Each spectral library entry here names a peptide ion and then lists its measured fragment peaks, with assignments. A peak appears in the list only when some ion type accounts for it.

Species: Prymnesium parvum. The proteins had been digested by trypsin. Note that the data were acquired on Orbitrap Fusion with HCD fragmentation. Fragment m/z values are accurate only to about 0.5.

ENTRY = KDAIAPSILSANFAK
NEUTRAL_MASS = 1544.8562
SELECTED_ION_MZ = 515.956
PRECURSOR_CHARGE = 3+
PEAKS
129.17=68 <y(1)-H2O>
147.16=32 <y(1)>
201.13=100 <y(2)-NH3>
218.07=17 <y(2)>
227.10=13 <b(2)-NH3>
298.21=11 <b(3)-NH3>
315.19=12 <b(3)>
347.27=16 <y(3)-H2O>
365.15=11 <y(3)>
410.29=18 <b(4)-H2O>
479.30=11 <y(4)>
499.33=39 <b(5)>
550.32=22 <y(5)>
637.35=65 <y(6)>
683.44=25 <b(7)>
750.41=37 <y(7)>
796.46=19 <b(8)>
//
Estimated confidence: 0.99